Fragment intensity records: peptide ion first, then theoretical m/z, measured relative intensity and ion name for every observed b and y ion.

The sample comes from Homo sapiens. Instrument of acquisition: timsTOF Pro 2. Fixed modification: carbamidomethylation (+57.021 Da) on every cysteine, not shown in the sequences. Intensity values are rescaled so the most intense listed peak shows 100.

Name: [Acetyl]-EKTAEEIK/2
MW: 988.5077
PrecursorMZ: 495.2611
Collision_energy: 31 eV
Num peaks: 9
260.197 42 y2+
389.239 51 y3+
401.203 11 b3+
472.240 98 b4+
518.282 100 y4+
589.319 18 y5+
601.283 65 b5+
730.325 39 b6+
843.409 16 b7+

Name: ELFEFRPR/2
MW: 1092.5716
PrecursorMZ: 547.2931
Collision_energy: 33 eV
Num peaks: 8
272.172 96 y2+
390.202 35 b3+
575.341 100 y4+
704.384 83 y5+
822.414 45 b6+
851.452 83 y6+
919.467 85 b7+
964.536 73 y7+

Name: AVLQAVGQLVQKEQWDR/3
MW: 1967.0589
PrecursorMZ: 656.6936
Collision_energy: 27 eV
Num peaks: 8
284.197 29 b3+
412.255 32 b4+
483.293 29 b5+
601.320 2 y9++
743.394 47 y12++
778.913 100 y13++
842.942 86 y14++
899.484 77 y15++

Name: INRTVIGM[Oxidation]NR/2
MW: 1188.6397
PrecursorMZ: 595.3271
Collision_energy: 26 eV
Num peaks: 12
289.162 28 y2+
485.283 93 b4+
493.219 47 y4+
584.352 100 b5+
606.303 33 y5+
697.436 37 b6+
705.371 60 y6+
806.419 23 y7+
901.492 21 b8+
962.520 17 y8+
1015.535 36 b9+
1076.563 32 y9+

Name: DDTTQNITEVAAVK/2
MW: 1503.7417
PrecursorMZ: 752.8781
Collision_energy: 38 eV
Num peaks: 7
616.366 30 y6+
717.414 100 y7+
788.342 62 b7+
830.498 56 y8+
944.541 30 y9+
1072.600 88 y10+
1173.647 26 y11+